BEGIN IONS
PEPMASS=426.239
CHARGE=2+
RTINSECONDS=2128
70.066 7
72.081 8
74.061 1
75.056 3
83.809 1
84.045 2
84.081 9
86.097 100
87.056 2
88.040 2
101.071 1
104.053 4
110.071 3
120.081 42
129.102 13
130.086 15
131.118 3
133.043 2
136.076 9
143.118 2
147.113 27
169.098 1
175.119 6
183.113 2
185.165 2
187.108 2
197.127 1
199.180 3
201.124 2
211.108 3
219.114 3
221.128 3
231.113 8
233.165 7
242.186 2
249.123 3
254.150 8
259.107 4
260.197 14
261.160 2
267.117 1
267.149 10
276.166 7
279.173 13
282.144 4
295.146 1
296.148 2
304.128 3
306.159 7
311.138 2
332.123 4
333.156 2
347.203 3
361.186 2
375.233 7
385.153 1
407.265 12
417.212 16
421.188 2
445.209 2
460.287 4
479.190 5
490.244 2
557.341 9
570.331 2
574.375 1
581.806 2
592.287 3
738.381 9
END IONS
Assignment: LN[Ammonia-loss]AYFLK
Confidence in the match: 75%
Precursor neutral mass: 850.463 Da
What each peak is:
imm K-NH3	84.081
imm L/I	86.097
imm F	120.081
y1-H2O	129.102
y1-NH3	130.086
imm Y	136.076
y1	147.113
a2	183.113
b2	211.108
internal FL-CO	233.165
y2-H2O	242.186
a3	254.150
y2	260.197
internal FL	261.160
b3	282.144
internal YF	311.138
internal N[Ammonia-loss]AY	332.123
y6-NH3(2+)	361.186
y3	407.265
a4	417.212
b4	445.209
internal N[Ammonia-loss]AYF	479.190
y4	570.331
y6	738.381

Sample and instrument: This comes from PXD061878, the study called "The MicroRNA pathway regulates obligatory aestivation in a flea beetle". Species of origin: Psylliodes chrysocephalus. Sample details: material: whole body, adult females (pool of 4). enzyme=trypsin. The mass spectrometer used was Q Exactive, with HCD as the fragmentation method.